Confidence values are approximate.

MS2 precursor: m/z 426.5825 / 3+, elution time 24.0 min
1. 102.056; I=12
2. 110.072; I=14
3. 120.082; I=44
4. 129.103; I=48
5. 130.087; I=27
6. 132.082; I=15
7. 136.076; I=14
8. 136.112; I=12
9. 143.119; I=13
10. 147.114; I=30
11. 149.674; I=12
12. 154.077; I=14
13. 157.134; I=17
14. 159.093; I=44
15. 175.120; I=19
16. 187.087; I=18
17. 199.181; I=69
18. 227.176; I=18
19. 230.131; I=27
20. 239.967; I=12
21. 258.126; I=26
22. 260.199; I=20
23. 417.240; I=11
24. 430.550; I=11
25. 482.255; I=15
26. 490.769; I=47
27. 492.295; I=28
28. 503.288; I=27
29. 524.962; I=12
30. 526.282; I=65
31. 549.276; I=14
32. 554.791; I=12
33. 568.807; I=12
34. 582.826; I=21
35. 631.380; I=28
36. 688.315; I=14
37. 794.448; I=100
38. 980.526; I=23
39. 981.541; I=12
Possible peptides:
* LLAWYKNELK, probability 99%
Modified residues: none; Precursor error: +6.0 ppm; From protein: NADH oxidase (DEACI_0915, A0A8S0VW01); Taxon: Acididesulfobacillus acetoxydans; Residues the ladder does not order: N7-E8
Peak identities: 102.056 immonium E | 129.103 y1-H2O | 130.087 y1-NH3 | 136.076 immonium Y | 147.114 y1 | 159.093 immonium W | 199.181 a2 | 227.176 b2 | 230.131 internal AW-CO | 258.126 internal AW | 260.199 y2 | 482.255 y7-NH3++ | 490.769 y7++ | 503.288 y4 | 526.282 y8++ | 582.826 y9++ | 631.380 y5 | 794.448 y6 | 980.526 y7

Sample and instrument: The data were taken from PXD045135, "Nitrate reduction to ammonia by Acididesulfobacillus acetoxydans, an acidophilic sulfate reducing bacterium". Species: Acididesulfobacillus acetoxydans. Recorded for this sample: strain: DSM 29876; material: cells; medium: anoxic basal medium with glycerol and yeast extract; time: mid-exponential phase; treatment: sulfate as electron acceptor (20 mM sulfate). The proteins were cleaved with trypsin. Instrument: Orbitrap Exploris 480 (fragmentation by HCD).